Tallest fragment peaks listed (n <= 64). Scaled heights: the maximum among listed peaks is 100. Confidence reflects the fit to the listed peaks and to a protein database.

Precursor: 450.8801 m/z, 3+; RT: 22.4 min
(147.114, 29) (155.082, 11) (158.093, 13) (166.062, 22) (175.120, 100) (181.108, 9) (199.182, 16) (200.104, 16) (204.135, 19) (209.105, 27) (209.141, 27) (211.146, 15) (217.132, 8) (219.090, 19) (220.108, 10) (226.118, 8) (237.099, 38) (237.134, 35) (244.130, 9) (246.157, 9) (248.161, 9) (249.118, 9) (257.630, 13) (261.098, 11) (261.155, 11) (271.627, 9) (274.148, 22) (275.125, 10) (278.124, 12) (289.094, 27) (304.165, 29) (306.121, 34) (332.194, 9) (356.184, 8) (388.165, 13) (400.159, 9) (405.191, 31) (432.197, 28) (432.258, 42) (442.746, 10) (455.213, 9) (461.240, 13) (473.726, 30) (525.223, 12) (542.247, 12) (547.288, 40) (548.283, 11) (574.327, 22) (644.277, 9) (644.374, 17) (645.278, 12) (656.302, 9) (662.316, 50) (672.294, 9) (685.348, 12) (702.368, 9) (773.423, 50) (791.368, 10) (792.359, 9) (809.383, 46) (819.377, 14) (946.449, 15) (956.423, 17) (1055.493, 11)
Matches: {"N(-nh3)AHVHFDDKER": 0.70}
Explained peaks:
(147.114, 29)[n/a] (155.082, 11)[n/a] (158.093, 13)[y1-NH3] (166.062, 22)[n/a] (175.120, 100)[y1] (181.108, 9)[int AH-CO] (199.182, 16)[n/a] (200.104, 16)[n/a] (204.135, 19)[n/a] (209.105, 27)[int AH] (209.141, 27)[int HV-CO] (211.146, 15)[n/a] (217.132, 8)[n/a] (219.090, 19)[n/a] (220.108, 10)[n/a] (226.118, 8)[n/a] (237.099, 38)[n/a] (237.134, 35)[int HV] (244.130, 9)[int DK] (246.157, 9)[n/a] (248.161, 9)[n/a] (249.118, 9)[n/a] (257.630, 13)[n/a] (261.098, 11)[n/a] (261.155, 11)[n/a] (271.627, 9)[b5²⁺] (274.148, 22)[y4²⁺] (275.125, 10)[n/a] (278.124, 12)[a3] (289.094, 27)[b3-NH3] (304.165, 29)[y2] (306.121, 34)[b3] (332.194, 9)[n/a] (356.184, 8)[n/a] (388.165, 13)[b4-NH3] (400.159, 9)[n/a] (405.191, 31)[b4] (432.197, 28)[n/a] (432.258, 42)[y3] (442.746, 10)[n/a] (455.213, 9)[n/a] (461.240, 13)[n/a] (473.726, 30)[y7²⁺] (525.223, 12)[b5-NH3] (542.247, 12)[b5] (547.288, 40)[y4] (548.283, 11)[n/a] (574.327, 22)[n/a] (644.277, 9)[n/a] (644.374, 17)[n/a] (645.278, 12)[n/a] (656.302, 9)[n/a] (662.316, 50)[y5] (672.294, 9)[b6-NH3] (685.348, 12)[n/a] (702.368, 9)[n/a] (773.423, 50)[n/a] (791.368, 10)[y6-H2O] (792.359, 9)[y6-NH3] (809.383, 46)[y6] (819.377, 14)[n/a] (946.449, 15)[y7] (956.423, 17)[n/a] (1055.493, 11)[n/a]

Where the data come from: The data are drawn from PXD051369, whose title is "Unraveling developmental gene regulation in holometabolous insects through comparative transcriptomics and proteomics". The sample comes from Bombyx mori. Protease used: trypsin. Fragment spectra were generated by HCD and measured on Orbitrap Exploris 480.